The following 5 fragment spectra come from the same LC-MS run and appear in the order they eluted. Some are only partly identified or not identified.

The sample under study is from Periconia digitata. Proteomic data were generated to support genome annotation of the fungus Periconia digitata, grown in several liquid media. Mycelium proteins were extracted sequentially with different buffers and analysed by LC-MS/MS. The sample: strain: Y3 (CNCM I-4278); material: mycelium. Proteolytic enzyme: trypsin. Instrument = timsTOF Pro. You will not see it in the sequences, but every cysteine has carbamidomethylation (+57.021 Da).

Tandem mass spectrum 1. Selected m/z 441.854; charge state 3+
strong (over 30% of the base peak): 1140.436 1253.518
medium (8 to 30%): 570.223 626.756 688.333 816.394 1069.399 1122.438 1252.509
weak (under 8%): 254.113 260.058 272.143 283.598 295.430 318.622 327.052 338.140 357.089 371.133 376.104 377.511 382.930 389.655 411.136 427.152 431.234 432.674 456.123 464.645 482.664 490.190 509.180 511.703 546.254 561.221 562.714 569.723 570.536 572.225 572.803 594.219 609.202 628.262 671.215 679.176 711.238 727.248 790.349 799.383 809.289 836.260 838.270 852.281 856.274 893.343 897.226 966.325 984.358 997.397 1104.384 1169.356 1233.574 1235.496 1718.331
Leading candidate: no reliable match

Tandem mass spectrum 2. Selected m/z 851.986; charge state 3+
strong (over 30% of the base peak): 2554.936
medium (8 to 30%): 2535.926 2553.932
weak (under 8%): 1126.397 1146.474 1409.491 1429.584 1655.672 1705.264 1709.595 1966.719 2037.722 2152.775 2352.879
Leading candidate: SDTVDADAAPEPADPTDDDTPEEK + an iron(III) ion in place of three protons (+52.911 Da) (site open)
Estimated confidence: toss-up, 40%
Peak labels: y_10 1146.474, y_13 1429.584, y_15 1655.672, precursor 2553.932

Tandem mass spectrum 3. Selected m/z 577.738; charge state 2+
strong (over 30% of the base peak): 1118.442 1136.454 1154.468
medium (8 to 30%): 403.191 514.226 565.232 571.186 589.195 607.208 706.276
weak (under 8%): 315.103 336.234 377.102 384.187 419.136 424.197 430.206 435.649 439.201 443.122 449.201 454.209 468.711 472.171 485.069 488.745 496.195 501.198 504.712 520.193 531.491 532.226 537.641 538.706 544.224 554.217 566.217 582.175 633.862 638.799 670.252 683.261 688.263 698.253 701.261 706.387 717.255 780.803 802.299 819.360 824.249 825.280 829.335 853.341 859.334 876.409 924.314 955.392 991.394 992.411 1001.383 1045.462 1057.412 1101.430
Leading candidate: YDGIVECFK + an aluminium ion in place of three protons (+23.958 Da) (site open)
Estimated confidence: very likely, 90%
Peak labels: b_4 449.201, y_3 454.209, y_4-H2O 589.195, y_4 607.208, b_6-H2O 683.261, y_5-H2O 688.263, b_6 701.261, y_5 706.276, y_6 819.360, precursor 1154.468

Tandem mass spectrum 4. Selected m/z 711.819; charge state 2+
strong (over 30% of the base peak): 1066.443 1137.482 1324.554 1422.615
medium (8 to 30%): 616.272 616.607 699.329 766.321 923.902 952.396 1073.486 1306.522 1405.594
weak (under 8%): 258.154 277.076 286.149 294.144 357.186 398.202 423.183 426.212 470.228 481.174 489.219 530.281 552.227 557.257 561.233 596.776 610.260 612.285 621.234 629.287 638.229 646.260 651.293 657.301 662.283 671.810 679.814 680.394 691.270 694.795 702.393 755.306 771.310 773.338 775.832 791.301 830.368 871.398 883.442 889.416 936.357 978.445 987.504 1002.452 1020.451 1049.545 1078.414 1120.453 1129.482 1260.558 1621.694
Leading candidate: VWANWDVEEM[+15.9949]K
Estimated confidence: near certain, 99%
Modified residues: oxidation on M10
Chemical formula: C64H91N15O20S
Share of listed intensity explained: 55%
Cleavages seen: 9 of 10
Peak labels: a_2 258.154, b_2 286.149, y_2 294.144, b_3 357.186, y_3 423.183, y_4 552.227, y_5 651.293, b_5 657.301, y_10++ 662.283, precursor-CH4SO++ 679.814, b_6-NH3 755.306, y_6 766.321, b_7 871.398, y_7 952.396, y_8 1066.443, y_9-NH3 1120.453, b_9 1129.482, y_9 1137.482, y_10-NH3 1306.522, precursor 1422.615

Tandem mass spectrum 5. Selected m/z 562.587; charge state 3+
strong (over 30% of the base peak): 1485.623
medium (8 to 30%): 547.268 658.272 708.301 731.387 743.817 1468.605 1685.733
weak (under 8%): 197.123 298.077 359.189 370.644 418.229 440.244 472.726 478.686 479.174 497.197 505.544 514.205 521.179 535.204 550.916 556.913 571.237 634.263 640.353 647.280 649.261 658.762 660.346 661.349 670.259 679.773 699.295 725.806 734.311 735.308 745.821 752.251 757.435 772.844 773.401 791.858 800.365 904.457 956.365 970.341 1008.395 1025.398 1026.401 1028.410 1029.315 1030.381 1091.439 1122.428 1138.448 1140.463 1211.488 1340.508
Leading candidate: SIAVSSIDEALEAAEK, carrying an iron(III) ion in place of three protons (+52.911 Da) at an undetermined site
Estimated confidence: very likely, 90%
Peak labels: y_4 418.229, b_5-H2O 440.244, y_5 547.268, precursor-NH3+++ 556.913, y_10++ 571.237, y_12-H2O++ 649.261, y_12++ 658.272, y_6 660.346, y_13-NH3++ 699.295, y_7 731.387, y_14-H2O++ 734.311, b_8 773.401, b_10-H2O 1008.395, b_10 1026.401, y_11-NH3 1211.488, y_14-NH3 1468.605, y_14 1485.623, precursor 1685.733